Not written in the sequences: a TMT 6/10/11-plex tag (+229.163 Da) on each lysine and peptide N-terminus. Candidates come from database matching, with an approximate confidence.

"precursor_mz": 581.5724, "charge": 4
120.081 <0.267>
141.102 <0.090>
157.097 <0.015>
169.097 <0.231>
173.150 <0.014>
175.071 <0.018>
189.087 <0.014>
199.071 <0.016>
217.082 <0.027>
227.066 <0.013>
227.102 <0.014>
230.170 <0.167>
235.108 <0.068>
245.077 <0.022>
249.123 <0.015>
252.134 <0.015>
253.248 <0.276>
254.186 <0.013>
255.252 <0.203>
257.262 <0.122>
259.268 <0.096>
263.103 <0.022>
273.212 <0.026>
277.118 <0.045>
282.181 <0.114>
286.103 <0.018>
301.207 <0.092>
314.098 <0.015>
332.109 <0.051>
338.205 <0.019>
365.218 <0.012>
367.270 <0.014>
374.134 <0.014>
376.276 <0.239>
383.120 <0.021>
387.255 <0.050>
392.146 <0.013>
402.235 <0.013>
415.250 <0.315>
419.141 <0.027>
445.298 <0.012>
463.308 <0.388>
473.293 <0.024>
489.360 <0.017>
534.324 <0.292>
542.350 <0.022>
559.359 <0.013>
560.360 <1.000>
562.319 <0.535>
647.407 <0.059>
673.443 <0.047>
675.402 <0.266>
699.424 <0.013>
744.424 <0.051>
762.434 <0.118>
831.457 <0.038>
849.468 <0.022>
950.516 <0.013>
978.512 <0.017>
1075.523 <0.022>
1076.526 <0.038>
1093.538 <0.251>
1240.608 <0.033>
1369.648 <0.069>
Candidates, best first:
* ANFLSSEDFEPALIPSK | 99%
Mods: only the fixed ones; Bond coverage: 14 of 16; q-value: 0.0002; Neutral mass: 2322.260 Da; Residues the ladder does not order: P11-L13
Marked peaks:
120.081 <0.267> immonium F
141.102 <0.090> PA-CO internal
157.097 <0.015> ?
169.097 <0.231> PA internal
173.150 <0.014> ?
175.071 <0.018> SS internal
189.087 <0.014> SE-CO internal
199.071 <0.016> SE-H2O internal
217.082 <0.027> SE internal
227.066 <0.013> ED-H2O internal
227.102 <0.014> EP internal
230.170 <0.167> tag ion
235.108 <0.068> DF-CO internal
245.077 <0.022> ED internal
249.123 <0.015> FE-CO internal
252.134 <0.015> ?
253.248 <0.276> ?
254.186 <0.013> ?
255.252 <0.203> ?
257.262 <0.122> ?
259.268 <0.096> ?
263.103 <0.022> DF internal
273.212 <0.026> a1
277.118 <0.045> FE internal
282.181 <0.114> PAL internal
286.103 <0.018> ?
301.207 <0.092> b1
314.098 <0.015> SED-H2O internal
332.109 <0.051> SED internal
338.205 <0.019> ?
365.218 <0.012> ?
367.270 <0.014> ?
374.134 <0.014> EDF-H2O internal
376.276 <0.239> y1
383.120 <0.021> ?
387.255 <0.050> a2
392.146 <0.013> EDF internal
402.235 <0.013> ?
415.250 <0.315> b2
419.141 <0.027> SSED internal
445.298 <0.012> y2-H2O
463.308 <0.388> y2
473.293 <0.024> ?
489.360 <0.017> ?
534.324 <0.292> a3
542.350 <0.022> y3-H2O
559.359 <0.013> ?
560.360 <1.000> y3
562.319 <0.535> b3
647.407 <0.059> a4
673.443 <0.047> y4
675.402 <0.266> b4
699.424 <0.013> ?
744.424 <0.051> b5-H2O
762.434 <0.118> b5
831.457 <0.038> b6-H2O
849.468 <0.022> b6
950.516 <0.013> a7
978.512 <0.017> b7
1075.523 <0.022> b8-H2O
1076.526 <0.038> ?
1093.538 <0.251> b8
1240.608 <0.033> b9
1369.648 <0.069> b10

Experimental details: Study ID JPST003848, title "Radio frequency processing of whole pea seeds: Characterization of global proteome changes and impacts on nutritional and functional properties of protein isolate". Organism(s): Lathyrus oleraceus subsp. oleraceus. Proteolytic enzyme: trypsin. MS instrument: Q Exactive.